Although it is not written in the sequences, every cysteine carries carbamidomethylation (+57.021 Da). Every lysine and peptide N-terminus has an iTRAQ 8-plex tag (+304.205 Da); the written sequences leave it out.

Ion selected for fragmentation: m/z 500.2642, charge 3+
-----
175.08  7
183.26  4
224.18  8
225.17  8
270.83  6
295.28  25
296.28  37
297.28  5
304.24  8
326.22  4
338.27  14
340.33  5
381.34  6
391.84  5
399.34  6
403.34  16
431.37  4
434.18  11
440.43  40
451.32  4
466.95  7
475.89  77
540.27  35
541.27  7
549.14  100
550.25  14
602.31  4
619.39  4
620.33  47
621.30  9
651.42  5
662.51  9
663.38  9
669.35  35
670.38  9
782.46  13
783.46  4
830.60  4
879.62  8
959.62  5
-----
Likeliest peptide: EDAPLEHVER [99%]
Modified residues: only the fixed ones
Mass error: -1.5 ppm
Bond coverage: 9 of 9
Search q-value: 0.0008
Order not shown by the fragments: none
Peaks accounted for:
175.08: y1+
224.18: y5+++
270.83: y4++
304.24: y2+
326.22: y5-H2O++
391.84: y6++
403.34: y3+
431.37: y7-H2O++
434.18: b1+
440.43: y7++
466.95: y8-H2O++
475.89: y8++
540.27: y4+
541.27: y4+ M+1
549.14: b7++ or b2+
602.31: b3-H2O+
620.33: b3+
621.30: b3+ M+1
651.42: y5-H2O+
669.35: y5+
670.38: y5+ M+1
782.46: y6+
783.46: y6+ M+1
830.60: b5+
879.62: y7+
959.62: b6+

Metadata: The sample derives from Rattus rattus. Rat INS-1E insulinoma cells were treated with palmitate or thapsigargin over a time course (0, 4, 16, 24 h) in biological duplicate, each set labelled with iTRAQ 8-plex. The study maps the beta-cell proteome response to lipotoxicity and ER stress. Sample details: material: INS-1E insulinoma cells; strain: INS-1E. Cleaved with trypsin. How were the spectra acquired? On LTQ Orbitrap Velos, using CID. Fragment tolerance: 0.5 m/z.